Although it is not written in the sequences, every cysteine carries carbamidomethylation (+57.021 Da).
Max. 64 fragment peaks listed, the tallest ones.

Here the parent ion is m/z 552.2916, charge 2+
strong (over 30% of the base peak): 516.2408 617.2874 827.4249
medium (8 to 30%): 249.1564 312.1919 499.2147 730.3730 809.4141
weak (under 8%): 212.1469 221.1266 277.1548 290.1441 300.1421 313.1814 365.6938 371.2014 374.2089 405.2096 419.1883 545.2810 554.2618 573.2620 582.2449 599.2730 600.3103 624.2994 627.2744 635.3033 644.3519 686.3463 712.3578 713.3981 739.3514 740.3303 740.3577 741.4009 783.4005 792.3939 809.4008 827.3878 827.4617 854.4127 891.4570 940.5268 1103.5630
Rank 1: YLPLTPEDR
Assignment confidence: 0.99
Formula: C50H78N12O16
Calculated mass: 1102.5659 Da
Intensity explained: 83%
Backbone bonds with an ion: 6 of 8
Protein match: Probable glycine dehydrogenase (decarboxylating) subunit 1 (gcvPA, B8H4V4)
Position in protein: 3-11
Taxon: Caulobacter vibrioides
Measured neutral mass: 1102.569 Da
Order not shown by the fragments: Y1-L2, D8-R9
Fragment annotation: 249.1564 (a2), 277.1548 (b2), 290.1441 (y2), 300.1421 (y5-H2O^2+), 312.1919 (internal-PLT), 365.6938 (y6^2+), 374.2089 (b3), 405.2096 (y7-H2O^2+), 419.1883 (y3), 499.2147 (y4-NH3), 516.2408 (y4), 599.2730 (y5-H2O), 617.2874 (y5), 712.3578 (y6-H2O), 730.3730 (y6), 809.4141 (y7-H2O), 827.4249 (y7)

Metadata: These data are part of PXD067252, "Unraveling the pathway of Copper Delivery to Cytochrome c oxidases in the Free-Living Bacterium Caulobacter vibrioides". This sample is of Caulobacter vibrioides NA1000 origin. Conditions of this sample: strain: NA1000; material: whole cells. The protease here was trypsin. Measured on timsTOF Pro.